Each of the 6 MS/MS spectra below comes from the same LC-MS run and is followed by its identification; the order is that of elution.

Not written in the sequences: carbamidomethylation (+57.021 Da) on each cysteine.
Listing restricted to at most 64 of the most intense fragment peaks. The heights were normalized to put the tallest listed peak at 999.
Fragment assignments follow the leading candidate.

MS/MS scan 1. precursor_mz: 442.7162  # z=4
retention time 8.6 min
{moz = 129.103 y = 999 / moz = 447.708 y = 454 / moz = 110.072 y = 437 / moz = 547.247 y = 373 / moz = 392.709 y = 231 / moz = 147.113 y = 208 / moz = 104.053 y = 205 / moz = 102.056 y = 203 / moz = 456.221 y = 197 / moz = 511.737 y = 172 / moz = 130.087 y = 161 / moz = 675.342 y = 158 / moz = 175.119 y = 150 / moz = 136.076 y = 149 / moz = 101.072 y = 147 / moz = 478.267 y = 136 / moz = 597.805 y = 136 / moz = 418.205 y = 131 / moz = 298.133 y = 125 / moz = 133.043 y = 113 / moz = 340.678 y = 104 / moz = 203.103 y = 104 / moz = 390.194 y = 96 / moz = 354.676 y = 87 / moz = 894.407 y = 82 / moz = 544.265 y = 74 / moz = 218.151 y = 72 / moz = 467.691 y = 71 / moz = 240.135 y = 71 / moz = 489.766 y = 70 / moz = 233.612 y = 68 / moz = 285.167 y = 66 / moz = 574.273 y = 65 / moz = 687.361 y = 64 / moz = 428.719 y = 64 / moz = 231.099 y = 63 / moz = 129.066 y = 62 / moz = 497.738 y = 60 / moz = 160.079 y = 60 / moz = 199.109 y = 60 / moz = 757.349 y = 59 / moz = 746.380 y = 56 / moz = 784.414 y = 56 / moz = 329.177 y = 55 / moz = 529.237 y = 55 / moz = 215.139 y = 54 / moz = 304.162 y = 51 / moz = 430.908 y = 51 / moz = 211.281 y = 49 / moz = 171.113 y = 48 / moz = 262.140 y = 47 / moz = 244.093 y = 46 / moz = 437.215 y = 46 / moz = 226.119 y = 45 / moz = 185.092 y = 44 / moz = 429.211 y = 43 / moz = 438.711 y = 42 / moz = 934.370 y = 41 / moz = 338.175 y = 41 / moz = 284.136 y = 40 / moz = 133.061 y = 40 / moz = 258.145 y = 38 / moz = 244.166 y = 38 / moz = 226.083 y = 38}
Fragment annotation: 175.119 is y1 +R | 304.162 is y2 +E | 418.205 is y3 +N | 547.247 is y4 +E | 675.342 is y5 +K | 338.175 is y5^2 | 746.380 is y6 +A | 544.265 is y14^3 | 233.612 is b4^2 | 298.133 is b5^2 +E | 354.676 is b6^2 +I | 390.194 is b7^2 +A | 894.407 is b8 +D | 447.708 is b8^2 | 511.737 is b9^2 +Q | 529.237 is y4-H2O | 428.719 is y7-H2O^2 | 429.211 is y7-NH3^2 | 101.072 is Q immonium | 102.056 is E immonium | 110.072 is H immonium
Candidate sequences:
1. HGRDEIADQAKENER, 99%
Modifications: none; Molecular formula: C70H114N26O28; Error: +3.4 ppm; Share of listed intensity explained: 41%; Protein match: Myosin-10-like (LOC116307794, A0A6P8J216); Protein positions: 1654-1668

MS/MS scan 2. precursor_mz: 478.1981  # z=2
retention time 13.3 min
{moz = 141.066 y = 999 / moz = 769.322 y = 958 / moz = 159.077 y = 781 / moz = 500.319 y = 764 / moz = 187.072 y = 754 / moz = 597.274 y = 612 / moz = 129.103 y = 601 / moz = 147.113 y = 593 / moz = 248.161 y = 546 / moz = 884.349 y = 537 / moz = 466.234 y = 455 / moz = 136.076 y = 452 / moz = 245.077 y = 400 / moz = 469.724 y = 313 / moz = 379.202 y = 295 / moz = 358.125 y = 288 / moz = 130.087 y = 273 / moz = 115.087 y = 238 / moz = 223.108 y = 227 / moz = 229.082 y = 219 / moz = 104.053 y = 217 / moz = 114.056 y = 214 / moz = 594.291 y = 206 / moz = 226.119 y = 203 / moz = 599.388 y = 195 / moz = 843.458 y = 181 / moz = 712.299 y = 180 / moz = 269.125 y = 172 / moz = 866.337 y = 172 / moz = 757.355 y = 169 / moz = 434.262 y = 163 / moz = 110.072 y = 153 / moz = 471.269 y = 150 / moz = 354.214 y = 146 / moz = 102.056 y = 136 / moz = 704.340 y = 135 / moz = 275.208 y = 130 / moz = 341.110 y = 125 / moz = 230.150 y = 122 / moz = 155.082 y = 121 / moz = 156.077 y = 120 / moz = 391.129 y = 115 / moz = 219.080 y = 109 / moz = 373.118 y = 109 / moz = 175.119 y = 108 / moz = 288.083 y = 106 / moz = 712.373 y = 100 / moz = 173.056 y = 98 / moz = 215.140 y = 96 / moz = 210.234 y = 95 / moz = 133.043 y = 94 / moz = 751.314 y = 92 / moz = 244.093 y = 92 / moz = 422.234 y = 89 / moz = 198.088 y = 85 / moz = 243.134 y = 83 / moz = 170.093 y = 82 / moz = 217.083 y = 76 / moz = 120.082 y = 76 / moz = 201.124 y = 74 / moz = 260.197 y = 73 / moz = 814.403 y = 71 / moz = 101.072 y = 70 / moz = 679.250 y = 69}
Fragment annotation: 147.113 is y1 +K | 248.161 is y2 +T | 379.202 is y3 +M | 466.234 is y4 +S | 597.274 is y5 +M | 712.299 is y6 +D | 769.322 is y7 +G | 884.349 is y8 +D | 187.072 is b2 +AD | 244.093 is b3 +G | 129.103 is y1-H2O | 130.087 is y1-NH3 | 230.150 is y2-H2O | 751.314 is y7-H2O | 866.337 is y8-H2O | 341.110 is b4-H2O | 159.077 is a2 | 173.056 is DG internal | 219.080 is MS internal | 288.083 is DGD internal | 391.129 is GDMS internal | 104.053 is M immonium
Candidate sequences:
1. ADGDMSMTK, 99%
Modifications: none; Molecular formula: C36H62N10O16S2; Error: +3.1 ppm; Share of listed intensity explained: 50%; Protein match: Cdc42-interacting protein 4 homolog (LOC116298273, A0A6P8IB18); Protein positions: 156-164

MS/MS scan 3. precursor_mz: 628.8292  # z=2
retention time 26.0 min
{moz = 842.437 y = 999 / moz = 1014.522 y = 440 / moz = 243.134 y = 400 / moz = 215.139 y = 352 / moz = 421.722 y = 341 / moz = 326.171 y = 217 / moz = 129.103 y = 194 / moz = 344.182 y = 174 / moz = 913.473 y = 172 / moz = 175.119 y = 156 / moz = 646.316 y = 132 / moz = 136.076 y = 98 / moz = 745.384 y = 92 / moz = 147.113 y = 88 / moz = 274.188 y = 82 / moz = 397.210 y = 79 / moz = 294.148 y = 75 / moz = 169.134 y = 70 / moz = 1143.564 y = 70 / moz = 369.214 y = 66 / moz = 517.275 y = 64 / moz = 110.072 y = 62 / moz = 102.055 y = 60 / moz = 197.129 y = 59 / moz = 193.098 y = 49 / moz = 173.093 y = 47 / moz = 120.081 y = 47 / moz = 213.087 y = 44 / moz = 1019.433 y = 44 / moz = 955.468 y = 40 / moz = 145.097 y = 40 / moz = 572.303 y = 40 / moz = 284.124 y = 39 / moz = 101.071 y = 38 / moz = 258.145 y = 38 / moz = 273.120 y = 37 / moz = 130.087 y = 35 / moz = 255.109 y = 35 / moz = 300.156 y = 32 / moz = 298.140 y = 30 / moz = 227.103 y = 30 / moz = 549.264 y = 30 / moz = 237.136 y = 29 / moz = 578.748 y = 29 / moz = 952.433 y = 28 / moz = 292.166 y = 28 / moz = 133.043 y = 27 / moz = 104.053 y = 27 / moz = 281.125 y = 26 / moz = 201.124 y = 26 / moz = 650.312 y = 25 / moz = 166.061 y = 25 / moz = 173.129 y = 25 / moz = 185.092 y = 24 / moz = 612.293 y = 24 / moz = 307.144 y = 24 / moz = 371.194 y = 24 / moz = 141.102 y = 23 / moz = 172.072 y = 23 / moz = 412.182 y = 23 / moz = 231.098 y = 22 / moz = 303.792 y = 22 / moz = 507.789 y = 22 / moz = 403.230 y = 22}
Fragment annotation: 175.119 is y1 +R | 274.188 is y2 +V | 403.230 is y3 +E | 517.275 is y4 +N | 646.316 is y5 +E | 745.384 is y6 +V | 842.437 is y7 +P | 421.722 is y7^2 | 913.473 is y8 +A | 1014.522 is y9 +T | 1143.564 is y10 +E | 243.134 is b2 +IE | 344.182 is b3 +T | 326.171 is b3-H2O | 397.210 is b4-H2O | 215.139 is a2 | 145.097 is TA-CO internal | 169.134 is PV-CO internal | 173.093 is TA internal | 197.129 is PV internal | 213.087 is ET-H2O internal | 231.098 is ET internal | 369.214 is TAPV internal | 102.055 is E immonium
Candidate sequences:
1. IETAPVENEVR, 99%
Modifications: none; Molecular formula: C53H89N15O20; Error: +2.4 ppm; Share of listed intensity explained: 73%; Protein match: Nesprin-1-like (LOC116308019, A0A6P8J3K3); Protein positions: 5563-5573

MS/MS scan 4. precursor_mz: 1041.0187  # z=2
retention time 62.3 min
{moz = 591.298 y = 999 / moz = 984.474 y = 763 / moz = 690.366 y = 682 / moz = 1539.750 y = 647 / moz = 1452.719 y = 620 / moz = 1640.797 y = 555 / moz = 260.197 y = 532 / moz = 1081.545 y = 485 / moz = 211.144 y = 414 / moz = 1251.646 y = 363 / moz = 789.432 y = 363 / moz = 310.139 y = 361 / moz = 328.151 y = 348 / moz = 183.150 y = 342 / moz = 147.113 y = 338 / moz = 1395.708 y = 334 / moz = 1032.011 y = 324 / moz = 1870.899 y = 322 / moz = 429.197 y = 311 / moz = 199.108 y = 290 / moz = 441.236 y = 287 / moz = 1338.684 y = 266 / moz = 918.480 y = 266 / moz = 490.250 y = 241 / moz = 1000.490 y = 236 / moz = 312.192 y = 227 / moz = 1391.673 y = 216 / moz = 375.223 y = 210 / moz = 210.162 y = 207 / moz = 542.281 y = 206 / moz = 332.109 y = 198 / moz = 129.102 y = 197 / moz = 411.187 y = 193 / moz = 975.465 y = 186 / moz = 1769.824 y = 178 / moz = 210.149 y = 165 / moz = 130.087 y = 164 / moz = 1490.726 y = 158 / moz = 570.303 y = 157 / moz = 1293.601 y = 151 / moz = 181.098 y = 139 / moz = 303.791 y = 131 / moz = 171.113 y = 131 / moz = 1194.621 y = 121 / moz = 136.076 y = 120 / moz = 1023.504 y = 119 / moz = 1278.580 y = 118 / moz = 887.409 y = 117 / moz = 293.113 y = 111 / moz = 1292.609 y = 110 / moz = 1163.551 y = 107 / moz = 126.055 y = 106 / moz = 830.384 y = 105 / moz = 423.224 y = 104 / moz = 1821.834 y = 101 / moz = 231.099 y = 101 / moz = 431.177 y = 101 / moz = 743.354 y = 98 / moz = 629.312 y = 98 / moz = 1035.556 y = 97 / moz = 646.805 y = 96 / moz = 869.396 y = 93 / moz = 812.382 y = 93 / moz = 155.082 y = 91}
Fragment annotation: 147.113 is y1 +K | 260.197 is y2 +I | 375.223 is y3 +D | 490.250 is y4 +D | 591.298 is y5 +T | 690.366 is y6 +V | 789.432 is y7 +V | 918.480 is y8 +E | 1081.545 is y9 +Y | 1194.621 is y10 +L | 1251.646 is y11 +G | 1338.684 is y12 +S | 1395.708 is y13 +G | 1452.719 is y14 +G | 1539.750 is y15 +S | 1640.797 is y16 +T | 1769.824 is y17 +E | 1870.899 is y18 +T | 984.474 is y19^2 +P | 211.144 is b2 +IP | 312.192 is b3 +T | 441.236 is b4 +E | 542.281 is b5 +T | 629.312 is b6 +S | 743.354 is b8 +GG | 830.384 is b9 +S | 887.409 is b10 +G | 1000.490 is b11 +L | 1163.551 is b12 +Y | 1292.609 is b13 +E | 1391.673 is b14 +V | 1490.726 is b15 +V | 1821.834 is b18 +TDD | 129.102 is y1-H2O | 130.087 is y1-NH3 | 975.465 is y19-H2O^2 | 423.224 is b4-H2O | 812.382 is b9-H2O | 869.396 is b10-H2O | 183.150 is a2 | 1032.011 is parent-H2O^2 | 171.113 is GL internal | 181.098 is PT-H2O internal | 199.108 is PT internal | 231.099 is TE internal | 293.113 is YE internal | 310.139 is PTE-H2O internal | 328.151 is PTE internal | 332.109 is TDD internal | 429.197 is PTET internal | 431.177 is VTDD internal | 136.076 is Y immonium | 1293.601 is b13 isotope
Candidate sequences:
1. IPTETSGGSGLYEVVTDDIK, 99%
Modifications: none; Molecular formula: C90H145N21O35; Error: +0.8 ppm; Share of listed intensity explained: 91%; Protein match: Uncharacterized protein LOC116288233 isoform X1 (LOC116288233, A0A6P8H3C0); Protein positions: 565-584

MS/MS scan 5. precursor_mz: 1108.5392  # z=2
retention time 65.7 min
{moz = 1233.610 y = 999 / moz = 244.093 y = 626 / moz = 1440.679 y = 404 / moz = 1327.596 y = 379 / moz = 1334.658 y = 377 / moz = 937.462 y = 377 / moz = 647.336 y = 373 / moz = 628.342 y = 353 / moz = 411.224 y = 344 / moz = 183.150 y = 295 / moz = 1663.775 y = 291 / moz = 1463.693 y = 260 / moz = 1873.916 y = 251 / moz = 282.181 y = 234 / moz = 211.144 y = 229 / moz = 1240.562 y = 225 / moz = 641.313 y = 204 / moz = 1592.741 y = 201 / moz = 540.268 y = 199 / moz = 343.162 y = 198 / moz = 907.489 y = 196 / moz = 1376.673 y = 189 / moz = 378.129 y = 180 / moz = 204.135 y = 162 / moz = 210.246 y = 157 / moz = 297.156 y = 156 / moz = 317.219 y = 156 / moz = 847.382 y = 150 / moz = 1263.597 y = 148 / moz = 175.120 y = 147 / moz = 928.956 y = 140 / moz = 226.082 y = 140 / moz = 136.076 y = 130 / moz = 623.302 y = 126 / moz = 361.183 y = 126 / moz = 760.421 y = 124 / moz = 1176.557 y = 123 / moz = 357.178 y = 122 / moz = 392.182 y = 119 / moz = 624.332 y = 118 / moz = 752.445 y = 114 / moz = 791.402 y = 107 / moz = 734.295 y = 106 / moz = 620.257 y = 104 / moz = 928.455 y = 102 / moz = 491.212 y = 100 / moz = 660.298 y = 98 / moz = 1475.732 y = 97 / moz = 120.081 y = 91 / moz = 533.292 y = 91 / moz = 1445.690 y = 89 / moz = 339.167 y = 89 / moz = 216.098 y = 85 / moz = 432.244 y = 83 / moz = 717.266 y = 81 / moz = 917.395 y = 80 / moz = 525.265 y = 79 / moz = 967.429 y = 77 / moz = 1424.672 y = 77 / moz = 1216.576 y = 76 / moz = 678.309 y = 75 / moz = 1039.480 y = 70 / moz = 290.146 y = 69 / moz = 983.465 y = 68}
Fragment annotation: 204.135 is y2 +GK | 317.219 is y3 +L | 432.244 is y4 +D | 533.292 is y5 +T | 647.336 is y6 +N | 760.421 is y7 +I | 907.489 is y8 +F | 1233.610 is y11 +PND | 1334.658 is y12 +T | 1463.693 is y13 +E | 1592.741 is y14 +E | 1663.775 is y15 +A | 1873.916 is y17 +PL | 937.462 is y17^2 | 244.093 is b2 +EN | 343.162 is b3 +V | 624.332 is b6 +PLA | 983.465 is b9 +EET | 1216.576 is y11-NH3 | 1445.690 is y13-H2O | 928.455 is y17-H2O^2 | 928.956 is y17-NH3^2 | 226.082 is b2-H2O | 1176.557 is b11-H2O | 216.098 is a2 | 183.150 is PL-CO internal | 211.144 is PL internal | 282.181 is PLA internal | 411.224 is PLAE internal | 540.268 is PLAEE internal | 641.313 is PLAEET internal | 120.081 is F immonium
Candidate sequences:
1. ENVPLAEETPNDFINTDLGK, 99%
Modifications: none; Molecular formula: C96H150N24O36; Error: -0.3 ppm; Share of listed intensity explained: 62%; Protein match: Ankyrin repeat domain-containing protein 36B-like (LOC116300812, A0A6P8IFX8); Protein positions: 806-825
Probable co-eluting peptide: DLYANTVLSGGSTM[+15.9949]YPGIADR [z=2] - 175.120 is y1 | 290.146 is y2 | 361.183 is y3 | 392.182 is b3 | 628.342 is y6 | 678.309 is b6 | 791.402 is y7 | 1039.480 is y9 | 1240.562 is y12 | 1327.596 is y13 | 1440.679 is y14

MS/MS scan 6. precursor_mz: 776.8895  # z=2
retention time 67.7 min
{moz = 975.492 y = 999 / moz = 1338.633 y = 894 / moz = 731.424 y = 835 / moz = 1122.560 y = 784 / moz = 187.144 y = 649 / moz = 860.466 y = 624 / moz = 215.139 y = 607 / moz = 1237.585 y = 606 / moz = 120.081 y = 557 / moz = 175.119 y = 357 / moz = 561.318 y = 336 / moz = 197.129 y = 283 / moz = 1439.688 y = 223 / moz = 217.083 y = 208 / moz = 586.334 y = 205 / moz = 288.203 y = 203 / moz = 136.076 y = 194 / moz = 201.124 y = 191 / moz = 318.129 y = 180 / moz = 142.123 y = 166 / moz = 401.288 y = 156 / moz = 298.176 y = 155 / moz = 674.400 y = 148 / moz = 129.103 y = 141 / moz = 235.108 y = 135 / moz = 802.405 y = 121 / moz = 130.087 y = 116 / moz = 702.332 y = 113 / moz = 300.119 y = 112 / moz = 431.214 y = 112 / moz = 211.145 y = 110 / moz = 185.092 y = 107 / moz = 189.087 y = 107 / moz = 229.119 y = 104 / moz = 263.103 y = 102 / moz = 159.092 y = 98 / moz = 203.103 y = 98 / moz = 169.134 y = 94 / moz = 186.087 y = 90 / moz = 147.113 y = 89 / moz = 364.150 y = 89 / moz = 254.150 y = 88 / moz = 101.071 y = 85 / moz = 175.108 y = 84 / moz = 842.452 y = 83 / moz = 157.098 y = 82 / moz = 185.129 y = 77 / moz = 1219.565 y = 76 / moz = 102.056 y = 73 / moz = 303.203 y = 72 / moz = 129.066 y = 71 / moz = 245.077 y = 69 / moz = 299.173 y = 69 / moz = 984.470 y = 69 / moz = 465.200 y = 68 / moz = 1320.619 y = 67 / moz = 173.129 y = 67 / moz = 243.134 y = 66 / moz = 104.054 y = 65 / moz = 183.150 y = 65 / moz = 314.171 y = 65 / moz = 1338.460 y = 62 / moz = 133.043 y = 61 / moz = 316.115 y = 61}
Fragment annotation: 175.119 is y1 +R | 288.203 is y2 +L | 401.288 is y3 +L | 561.318 is y4 +C | 674.400 is y5 +L | 731.424 is y6 +G | 860.466 is y7 +E | 975.492 is y8 +D | 1122.560 is y9 +F | 1237.585 is y10 +D | 1338.633 is y11 +T | 1439.688 is y12 +T | 215.139 is b2 +IT | 431.214 is b4 +TD | 842.452 is y7-H2O | 1320.619 is y11-H2O | 197.129 is b2-H2O | 298.176 is b3-H2O | 187.144 is a2 | 175.108 is TT-CO internal | 185.092 is TT-H2O internal | 189.087 is TD-CO internal | 203.103 is TT internal | 217.083 is TD internal | 235.108 is DF-CO internal | 245.077 is DE internal | 263.103 is DF internal | 300.119 is TTD-H2O internal | 318.129 is TTD internal | 364.150 is TDF internal | 465.200 is TTDF internal | 102.056 is E immonium | 120.081 is F immonium | 133.043 is C(cam) immonium
Candidate sequences:
1. ITTDFDEGLCLLR, 99%
Modifications: only the fixed ones; Molecular formula: C67H109N17O23S; Error: +2.7 ppm; Share of listed intensity explained: 77%; Protein match: Titin-like isoform X3 (LOC116288075, A0A6P8HDK5); Protein positions: 3263-3275

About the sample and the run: The origin of the sample is Actinia fragacea. SDT lysis with sonication (tissues homogenised), FASP with trypsin digestion, C18 desalting; nano-LC-MS/MS on PepMap C18 column, Q Exactive HF, positive mode, data-dependent top-15 acquisition. Experimental condition: extract: SDT buffer protein extract, trypsin digest. Digestion was done with trypsin. Data were collected with HCD fragmentation on Q Exactive HF.